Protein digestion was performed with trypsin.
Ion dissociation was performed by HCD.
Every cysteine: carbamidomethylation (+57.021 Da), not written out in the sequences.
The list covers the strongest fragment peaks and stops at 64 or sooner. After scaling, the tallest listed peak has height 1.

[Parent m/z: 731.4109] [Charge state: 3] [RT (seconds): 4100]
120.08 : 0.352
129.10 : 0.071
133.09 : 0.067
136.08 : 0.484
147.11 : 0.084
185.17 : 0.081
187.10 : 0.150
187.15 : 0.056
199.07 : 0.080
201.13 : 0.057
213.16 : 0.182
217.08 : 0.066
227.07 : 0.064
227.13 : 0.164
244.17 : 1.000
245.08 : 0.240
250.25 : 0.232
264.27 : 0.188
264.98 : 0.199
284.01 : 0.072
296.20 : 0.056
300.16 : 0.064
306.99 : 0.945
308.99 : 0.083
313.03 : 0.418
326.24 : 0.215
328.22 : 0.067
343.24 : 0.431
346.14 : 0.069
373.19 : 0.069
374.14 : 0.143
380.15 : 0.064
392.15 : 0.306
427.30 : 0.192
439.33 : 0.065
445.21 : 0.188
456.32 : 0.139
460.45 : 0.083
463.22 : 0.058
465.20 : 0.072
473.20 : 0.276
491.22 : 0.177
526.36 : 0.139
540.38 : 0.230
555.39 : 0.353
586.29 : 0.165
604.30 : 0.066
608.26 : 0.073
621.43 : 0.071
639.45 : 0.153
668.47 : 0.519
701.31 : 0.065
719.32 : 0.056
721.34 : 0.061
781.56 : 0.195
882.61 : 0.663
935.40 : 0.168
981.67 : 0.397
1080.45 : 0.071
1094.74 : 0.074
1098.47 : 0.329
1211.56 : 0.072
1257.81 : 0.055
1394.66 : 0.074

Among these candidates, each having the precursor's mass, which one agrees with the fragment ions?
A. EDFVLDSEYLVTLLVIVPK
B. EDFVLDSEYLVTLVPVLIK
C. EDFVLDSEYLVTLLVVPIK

The answer is EDFVLDSEYLVTLLVIVPK, option A. For the b and y ions, the match counts are 19 for A, 16 for B and 17 for C.

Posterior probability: 99%
Peak labels: 120.08 F immonium, 129.10 y1-H2O, 136.08 Y immonium, 147.11 y1, 185.17 int. VL-CO, 201.13 int. VT, 213.16 int. VL, 217.08 a2, 227.07 b2-H2O, 244.17 y2, 245.08 b2, 326.24 int. LLV, 328.22 int. TLL, 343.24 y3, 374.14 b3-H2O, 380.15 int. SEY, 392.15 b3, 427.30 int. LVTL, 439.33 int. LLVI, 456.32 y4, 473.20 b4-H2O, 491.22 b4, 555.39 y5, 586.29 b5-H2O, 604.30 b5, 668.47 y6, 701.31 b6-H2O, 719.32 b6, 781.56 y7, 882.61 y8, 935.40 b8, 981.67 y9, 1080.45 b9-H2O, 1094.74 y10, 1098.47 b9, 1211.56 b10, 1257.81 y11